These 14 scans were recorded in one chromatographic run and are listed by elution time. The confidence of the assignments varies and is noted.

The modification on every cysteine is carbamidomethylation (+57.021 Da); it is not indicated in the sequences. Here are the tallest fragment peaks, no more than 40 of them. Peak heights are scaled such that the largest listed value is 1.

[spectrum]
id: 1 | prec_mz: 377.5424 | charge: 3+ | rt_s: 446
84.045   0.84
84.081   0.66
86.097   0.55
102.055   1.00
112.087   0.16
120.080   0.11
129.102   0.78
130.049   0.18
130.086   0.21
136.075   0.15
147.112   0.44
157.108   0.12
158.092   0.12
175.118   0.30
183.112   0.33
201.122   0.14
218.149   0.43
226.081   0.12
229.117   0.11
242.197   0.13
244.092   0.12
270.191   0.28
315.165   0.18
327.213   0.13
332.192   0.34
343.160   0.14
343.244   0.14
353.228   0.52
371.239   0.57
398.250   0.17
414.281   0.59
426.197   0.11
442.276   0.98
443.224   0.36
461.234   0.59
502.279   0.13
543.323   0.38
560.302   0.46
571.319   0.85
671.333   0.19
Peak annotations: 147.112 y1, 218.149 y2, 332.192 y3, 461.234 y4, 560.302 y5, 270.191 b2, 371.239 b3, 442.276 b4, 571.319 b5, 129.102 y1-H2O, 130.086 y1-NH3, 201.122 y2-NH3, 315.165 y3-NH3, 443.224 y4-H2O, 671.333 y6-H2O, 353.228 b3-H2O, 242.197 a2, 343.244 a3, 414.281 a4, 543.323 a5, 226.081 int(EN-H2O), 229.117 int(EV), 244.092 int(EN), 343.160 int(VEN), 84.045 immonium E-H2O, 84.081 immonium K-NH3, 86.097 immonium L/I, 102.055 immonium E, 112.087 immonium R-NH3
Peptide call: RLTAEVENAK, confident, 99%

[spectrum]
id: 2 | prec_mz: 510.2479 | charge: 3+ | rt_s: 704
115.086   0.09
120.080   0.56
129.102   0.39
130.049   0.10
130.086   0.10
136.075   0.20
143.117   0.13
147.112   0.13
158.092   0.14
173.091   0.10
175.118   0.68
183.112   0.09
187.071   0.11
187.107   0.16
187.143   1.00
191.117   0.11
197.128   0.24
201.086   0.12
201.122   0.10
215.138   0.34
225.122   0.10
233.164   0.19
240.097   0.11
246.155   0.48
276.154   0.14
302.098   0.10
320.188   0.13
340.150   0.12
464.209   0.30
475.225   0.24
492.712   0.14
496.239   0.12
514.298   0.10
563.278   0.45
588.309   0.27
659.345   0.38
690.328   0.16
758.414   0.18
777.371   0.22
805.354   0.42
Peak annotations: 175.118 y1, 246.155 y2, 475.225 y4, 588.309 y5, 659.345 y6, 758.414 y7, 158.092 y1-NH3
Peptide call: QAEQQGEVALNDAR, probable, 90%

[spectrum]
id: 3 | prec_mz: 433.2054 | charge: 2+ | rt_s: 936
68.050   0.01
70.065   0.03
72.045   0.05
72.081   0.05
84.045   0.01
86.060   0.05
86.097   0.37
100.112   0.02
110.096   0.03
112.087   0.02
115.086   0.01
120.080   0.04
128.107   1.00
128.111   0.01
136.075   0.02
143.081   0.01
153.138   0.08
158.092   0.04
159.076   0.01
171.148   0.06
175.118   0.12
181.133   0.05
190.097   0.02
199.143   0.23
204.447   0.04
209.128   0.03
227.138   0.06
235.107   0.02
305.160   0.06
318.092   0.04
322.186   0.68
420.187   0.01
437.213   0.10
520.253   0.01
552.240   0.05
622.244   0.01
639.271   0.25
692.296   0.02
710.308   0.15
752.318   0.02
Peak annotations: 175.118 y1, 322.186 y2, 437.213 y3, 552.240 y4, 639.271 y5, 710.308 y6, 227.138 b2, 158.092 y1-NH3, 305.160 y2-NH3, 420.187 y3-NH3, 622.244 y5-NH3, 692.296 y6-H2O, 209.128 b2-H2O, 128.107 a1, 199.143 a2, 159.076 int(AS), 318.092 int(SDD), 86.097 immonium L/I, 112.087 immonium R-NH3, 120.080 immonium F
Peptide call: (+42.01)-LASDDFR, probable, 90%

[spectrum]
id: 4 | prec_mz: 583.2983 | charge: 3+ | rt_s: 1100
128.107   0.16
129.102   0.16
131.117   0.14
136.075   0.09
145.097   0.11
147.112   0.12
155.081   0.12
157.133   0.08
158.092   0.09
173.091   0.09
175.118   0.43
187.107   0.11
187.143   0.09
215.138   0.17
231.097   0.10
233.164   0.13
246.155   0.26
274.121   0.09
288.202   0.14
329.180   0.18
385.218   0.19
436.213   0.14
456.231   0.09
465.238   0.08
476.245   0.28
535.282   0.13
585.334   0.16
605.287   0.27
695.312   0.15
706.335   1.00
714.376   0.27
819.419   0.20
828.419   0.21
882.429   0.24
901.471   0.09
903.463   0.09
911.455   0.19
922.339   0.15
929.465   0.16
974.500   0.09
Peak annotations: 175.118 y1, 246.155 y2, 476.245 y4, 605.287 y5, 706.335 y6, 819.419 y7, 385.218 b3, 585.334 b5, 714.376 b6, 828.419 b7, 929.465 b8, 465.238 b8 2+, 158.092 y1-NH3, 911.455 b8-H2O, 456.231 b8-H2O 2+, 901.471 a8, 187.143 int(TL-CO), 215.138 int(TL), 231.097 int(TE), 329.180 int(NTL)
Peptide call: LRDSLENTLTETEAR, confident, 99%

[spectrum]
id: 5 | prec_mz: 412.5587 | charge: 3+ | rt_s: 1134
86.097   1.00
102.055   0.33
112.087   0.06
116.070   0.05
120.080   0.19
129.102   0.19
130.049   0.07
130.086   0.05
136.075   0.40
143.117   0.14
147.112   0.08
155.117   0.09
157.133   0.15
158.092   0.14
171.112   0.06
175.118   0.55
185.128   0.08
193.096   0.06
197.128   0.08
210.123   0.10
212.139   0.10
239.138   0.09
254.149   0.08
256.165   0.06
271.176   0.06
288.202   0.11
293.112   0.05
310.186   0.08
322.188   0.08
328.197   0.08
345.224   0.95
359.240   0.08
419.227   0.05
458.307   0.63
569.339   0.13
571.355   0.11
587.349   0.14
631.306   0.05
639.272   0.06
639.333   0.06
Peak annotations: 175.118 y1, 288.202 y2, 345.224 y3, 458.307 y4, 587.349 y5, 256.165 b2, 419.227 b3, 158.092 y1-NH3, 271.176 y2-NH3, 328.197 y3-NH3, 569.339 y5-H2O, 239.138 b2-NH3, 631.306 b5-H2O, 143.117 int(LG-CO), 171.112 int(LG), 293.112 int(YE), 86.097 immonium L/I, 102.055 immonium E, 112.087 immonium R-NH3, 136.075 immonium Y
Peptide call: (+26.02)-TKYETELGLR, probable, 85%

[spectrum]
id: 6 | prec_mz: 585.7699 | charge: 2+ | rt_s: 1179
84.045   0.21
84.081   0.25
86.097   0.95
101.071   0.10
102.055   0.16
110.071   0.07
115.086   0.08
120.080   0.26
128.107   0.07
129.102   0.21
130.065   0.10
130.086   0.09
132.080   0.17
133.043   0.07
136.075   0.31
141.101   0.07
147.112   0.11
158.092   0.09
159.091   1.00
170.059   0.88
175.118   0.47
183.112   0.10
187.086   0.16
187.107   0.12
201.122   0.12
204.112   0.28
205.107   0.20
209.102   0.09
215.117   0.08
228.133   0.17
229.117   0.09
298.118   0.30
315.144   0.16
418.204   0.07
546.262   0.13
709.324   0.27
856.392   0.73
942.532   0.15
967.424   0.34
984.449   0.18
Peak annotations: 175.118 y1, 418.204 y3, 546.262 y4, 709.324 y5, 856.392 y6, 984.449 y7, 315.144 b2, 158.092 y1-NH3, 967.424 y7-NH3, 298.118 b2-NH3, 84.045 immonium Q-NH3, 101.071 immonium Q, 120.080 immonium F, 136.075 immonium Y, 159.091 immonium W
Peptide call: WQFYQNQ(+0.98)R, probable, 85% or WQFYQN(+0.98)QR, unlikely, 10%

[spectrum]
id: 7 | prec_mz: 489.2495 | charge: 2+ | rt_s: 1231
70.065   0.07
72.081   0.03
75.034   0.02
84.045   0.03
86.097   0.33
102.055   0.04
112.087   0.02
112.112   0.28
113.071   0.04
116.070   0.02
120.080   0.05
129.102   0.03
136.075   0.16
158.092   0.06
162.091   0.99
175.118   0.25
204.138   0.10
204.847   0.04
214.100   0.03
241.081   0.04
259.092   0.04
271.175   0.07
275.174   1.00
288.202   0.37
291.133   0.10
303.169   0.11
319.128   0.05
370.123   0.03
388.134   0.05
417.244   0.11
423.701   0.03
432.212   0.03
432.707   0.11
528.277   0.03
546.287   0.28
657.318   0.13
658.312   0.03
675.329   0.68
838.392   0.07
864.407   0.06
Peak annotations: 175.118 y1, 288.202 y2, 417.244 y3, 546.287 y4, 675.329 y5, 838.392 y6, 303.169 b2, 432.212 b3, 158.092 y1-NH3, 271.175 y2-NH3, 528.277 y4-H2O, 657.318 y5-H2O, 112.112 a1, 275.174 a2, 241.081 int(EE-H2O), 259.092 int(EE), 370.123 int(EEE-H2O), 388.134 int(EEE), 84.045 immonium E-H2O, 86.097 immonium L/I, 102.055 immonium E, 112.087 immonium R-NH3, 136.075 immonium Y
Peptide call: (+26.02)-LYEEEIR, likely, 80%

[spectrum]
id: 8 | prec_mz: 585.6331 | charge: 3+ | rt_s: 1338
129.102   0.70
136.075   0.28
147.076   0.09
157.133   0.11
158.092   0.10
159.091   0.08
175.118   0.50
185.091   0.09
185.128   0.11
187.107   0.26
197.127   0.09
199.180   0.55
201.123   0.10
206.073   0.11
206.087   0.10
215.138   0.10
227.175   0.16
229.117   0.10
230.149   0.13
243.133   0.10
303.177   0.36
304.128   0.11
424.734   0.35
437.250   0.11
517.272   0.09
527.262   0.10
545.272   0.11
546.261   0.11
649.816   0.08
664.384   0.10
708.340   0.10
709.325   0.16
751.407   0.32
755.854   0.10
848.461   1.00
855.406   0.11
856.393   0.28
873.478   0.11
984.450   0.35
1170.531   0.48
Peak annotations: 175.118 y1, 303.177 y2, 546.261 y4, 709.325 y5, 856.393 y6, 984.450 y7, 1170.531 y8, 649.816 y9 2+, 227.175 b2, 158.092 y1-NH3, 755.854 y11-H2O 2+, 199.180 a2, 215.138 int(LE-CO), 230.149 int(TK), 243.133 int(LE), 545.272 int(ETKW), 136.075 immonium Y, 159.091 immonium W
Peptide call: LLETKWQFYQN(+0.98)QR, probable, 90%

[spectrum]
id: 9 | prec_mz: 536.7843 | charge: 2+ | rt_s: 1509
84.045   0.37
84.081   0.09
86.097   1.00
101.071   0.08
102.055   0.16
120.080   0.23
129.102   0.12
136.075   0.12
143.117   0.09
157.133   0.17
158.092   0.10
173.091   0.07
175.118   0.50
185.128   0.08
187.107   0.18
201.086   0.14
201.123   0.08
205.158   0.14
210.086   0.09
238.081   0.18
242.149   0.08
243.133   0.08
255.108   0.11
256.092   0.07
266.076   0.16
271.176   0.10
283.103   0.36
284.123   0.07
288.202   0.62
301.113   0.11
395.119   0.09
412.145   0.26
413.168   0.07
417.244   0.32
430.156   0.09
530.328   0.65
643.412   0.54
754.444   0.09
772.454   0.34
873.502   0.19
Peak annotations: 175.118 y1, 288.202 y2, 417.244 y3, 530.328 y4, 643.412 y5, 772.454 y6, 301.113 b3, 430.156 b4, 158.092 y1-NH3, 271.176 y2-NH3, 754.444 y6-H2O, 283.103 b3-H2O, 412.145 b4-H2O, 243.133 int(EL), 84.045 immonium E-H2O, 86.097 immonium L/I, 102.055 immonium E
Peptide call: (+43.01)-AGEELIELR, likely, 80%

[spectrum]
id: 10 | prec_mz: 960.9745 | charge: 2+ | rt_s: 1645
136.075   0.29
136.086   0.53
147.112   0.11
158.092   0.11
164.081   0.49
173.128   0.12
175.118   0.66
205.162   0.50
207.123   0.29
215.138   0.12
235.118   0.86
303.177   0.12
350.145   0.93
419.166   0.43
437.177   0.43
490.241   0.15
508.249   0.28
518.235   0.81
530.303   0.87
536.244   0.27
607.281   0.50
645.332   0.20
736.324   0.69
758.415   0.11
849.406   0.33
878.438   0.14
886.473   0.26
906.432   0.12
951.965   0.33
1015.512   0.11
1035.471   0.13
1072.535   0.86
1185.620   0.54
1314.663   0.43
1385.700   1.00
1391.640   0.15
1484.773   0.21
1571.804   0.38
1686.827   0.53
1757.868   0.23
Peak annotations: 175.118 y1, 303.177 y2, 530.303 y4, 645.332 y5, 758.415 y6, 886.473 y7, 1015.512 y8, 1072.535 y9, 1185.620 y10, 1314.663 y11, 1385.700 y12, 1484.773 y13, 1571.804 y14, 1686.827 y15, 1757.868 y16, 164.081 b1, 235.118 b2, 350.145 b3, 437.177 b4, 536.244 b5, 607.281 b6, 736.324 b7, 849.406 b8, 906.432 b9, 1035.471 b10, 518.235 b10 2+, 1391.640 b13, 158.092 y1-NH3, 419.166 b4-H2O, 136.086 a1, 207.123 a2, 508.249 a5, 878.438 a9, 951.965 parent-H2O 2+
Peptide call: (+26.02)-HADSVAELGEQIDNLQR, probable, 90%

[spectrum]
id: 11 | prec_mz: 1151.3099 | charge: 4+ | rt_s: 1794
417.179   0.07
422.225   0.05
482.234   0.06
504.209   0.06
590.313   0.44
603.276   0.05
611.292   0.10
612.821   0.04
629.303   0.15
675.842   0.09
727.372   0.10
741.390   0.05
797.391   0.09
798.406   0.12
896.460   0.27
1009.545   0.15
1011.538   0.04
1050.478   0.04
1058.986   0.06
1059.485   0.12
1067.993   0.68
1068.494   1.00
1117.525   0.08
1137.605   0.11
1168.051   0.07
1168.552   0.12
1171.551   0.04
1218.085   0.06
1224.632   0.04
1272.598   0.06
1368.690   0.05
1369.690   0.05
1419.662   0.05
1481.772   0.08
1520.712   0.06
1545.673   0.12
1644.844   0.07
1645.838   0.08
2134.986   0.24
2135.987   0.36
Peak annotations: 1368.690 y12, 1481.772 y13, 741.390 y13 2+, 2135.987 b18, 675.842 y12-H2O 2+, 1168.051 y21-NH3 2+, 1224.632 y22-NH3 2+, 1168.552 y21-NH3 2+ isotope, 1369.690 y12 isotope
Peptide call: DFLQAQQVQ(+0.98)SPVELYSDWLSVGHVDEFLSFVPTSDQKGFR as its M+2 isotope, unlikely, 10% or DFLQAQ(+0.98)QVQSPVELYSDWLSVGHVDEFLSFVPTSDQKGFR as its M+2 isotope, unlikely, 10% or DFLQAQQ(+0.98)VQSPVELYSDWLSVGHVDEFLSFVPTSDQKGFR as its M+2 isotope, unlikely, 10% or DFLQ(+0.98)AQQVQSPVELYSDWLSVGHVDEFLSFVPTSDQKGFR as its M+2 isotope, unlikely, 10%

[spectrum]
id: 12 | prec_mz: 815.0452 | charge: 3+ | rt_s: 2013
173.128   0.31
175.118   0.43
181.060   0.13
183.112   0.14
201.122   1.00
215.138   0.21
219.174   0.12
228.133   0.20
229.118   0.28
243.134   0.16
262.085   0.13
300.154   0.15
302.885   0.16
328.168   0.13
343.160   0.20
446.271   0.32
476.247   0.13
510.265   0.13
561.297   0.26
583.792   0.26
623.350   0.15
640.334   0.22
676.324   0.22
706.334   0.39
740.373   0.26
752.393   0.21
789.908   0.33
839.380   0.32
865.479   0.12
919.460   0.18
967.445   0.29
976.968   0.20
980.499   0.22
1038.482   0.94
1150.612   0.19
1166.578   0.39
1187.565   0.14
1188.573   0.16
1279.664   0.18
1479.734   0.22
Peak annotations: 175.118 y1, 446.271 y4, 561.297 y5, 676.324 y6, 839.380 y7, 967.445 y8, 1038.482 y9, 1166.578 y10, 583.792 y10 2+, 1279.664 y11, 640.334 y11 2+, 1479.734 y13, 740.373 y13 2+, 789.908 y14 2+, 919.460 y16 2+, 976.968 y17 2+, 229.118 b2, 343.160 b3, 201.122 a2, 215.138 int(EI-CO), 228.133 int(LN), 243.134 int(EI), 262.085 int(NM(+15.99)), 300.154 int(VAE)
Peptide call: DLNM(+15.99)DCVVAEIKAQYDDIASR as its M+1 isotope, confident, 98%

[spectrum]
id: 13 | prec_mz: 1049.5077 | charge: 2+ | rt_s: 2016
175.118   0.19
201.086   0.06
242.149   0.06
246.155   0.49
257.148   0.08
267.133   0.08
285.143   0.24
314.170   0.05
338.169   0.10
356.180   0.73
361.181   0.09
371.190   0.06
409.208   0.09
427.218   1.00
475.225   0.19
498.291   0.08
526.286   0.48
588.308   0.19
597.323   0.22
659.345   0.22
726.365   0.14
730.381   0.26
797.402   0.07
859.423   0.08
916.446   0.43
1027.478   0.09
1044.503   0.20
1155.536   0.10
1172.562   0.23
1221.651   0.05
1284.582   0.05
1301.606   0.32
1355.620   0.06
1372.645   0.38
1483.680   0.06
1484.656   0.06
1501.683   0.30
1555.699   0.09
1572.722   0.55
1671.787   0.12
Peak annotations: 175.118 y1, 246.155 y2, 361.181 y3, 475.225 y4, 588.308 y5, 659.345 y6, 730.381 y7, 859.423 y8, 916.446 y9, 1044.503 y10, 1172.562 y11, 1301.606 y12, 1372.645 y13, 1501.683 y14, 1572.722 y15, 1671.787 y16, 285.143 b2, 356.180 b3, 427.218 b4, 526.286 b5, 597.323 b6, 726.365 b7, 797.402 b8, 1027.478 y10-NH3, 1155.536 y11-NH3, 1284.582 y12-NH3, 1355.620 y13-NH3, 1483.680 y14-H2O, 1484.656 y14-NH3, 1555.699 y15-NH3, 267.133 b2-H2O, 338.169 b3-H2O, 409.208 b4-H2O, 257.148 a2, 498.291 a5, 201.086 int(EA), 242.149 int(AAV), 371.190 int(EAAV)
Peptide call: (+42.01)-LEAAVAEAEQQGEAALNDAR, probable, 85%

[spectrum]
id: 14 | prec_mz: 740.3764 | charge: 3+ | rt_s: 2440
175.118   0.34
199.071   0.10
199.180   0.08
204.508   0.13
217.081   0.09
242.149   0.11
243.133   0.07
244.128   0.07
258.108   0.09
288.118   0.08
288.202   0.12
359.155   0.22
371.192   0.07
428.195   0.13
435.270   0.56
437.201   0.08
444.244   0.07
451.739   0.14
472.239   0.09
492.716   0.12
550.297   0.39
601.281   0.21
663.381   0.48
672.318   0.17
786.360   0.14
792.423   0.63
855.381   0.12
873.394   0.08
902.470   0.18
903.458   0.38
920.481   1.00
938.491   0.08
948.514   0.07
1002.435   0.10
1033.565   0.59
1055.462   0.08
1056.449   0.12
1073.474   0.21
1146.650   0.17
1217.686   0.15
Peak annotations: 175.118 y1, 288.202 y2, 435.270 y3, 550.297 y4, 663.381 y5, 792.423 y6, 920.481 y7, 1033.565 y8, 1146.650 y9, 1217.686 y10, 244.128 b2, 359.155 b3, 472.239 b4, 601.281 b5, 672.318 b6, 786.360 b7, 873.394 b8, 437.201 b8 2+, 1002.435 b9, 1073.474 b10, 902.470 y7-H2O, 903.458 y7-NH3, 451.739 y7-H2O 2+, 855.381 b8-H2O, 428.195 b8-H2O 2+, 492.716 b9-H2O 2+, 1055.462 b10-H2O, 1056.449 b10-NH3, 444.244 a4, 199.071 int(SE-H2O), 217.081 int(SE), 242.149 int(IQ), 243.133 int(LE), 258.108 int(QE), 288.118 int(SEA), 371.192 int(IQE)
Peptide call: (+27.99)-KSDLEANSEALIQEIDFLR, probable, 85% or K(+27.99)SDLEANSEALIQEIDFLR, unlikely, 5%

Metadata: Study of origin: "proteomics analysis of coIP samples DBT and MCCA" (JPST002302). organism=Mus musculus. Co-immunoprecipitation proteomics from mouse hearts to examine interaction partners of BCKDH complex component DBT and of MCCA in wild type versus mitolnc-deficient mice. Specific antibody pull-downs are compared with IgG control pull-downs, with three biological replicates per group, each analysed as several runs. Sample conditions: genotype: wild type; treatment: anti-MCCA antibody pull-down. Protease used: trypsin. Mass spectrometer: Q Exactive. Fragmentation method: HCD.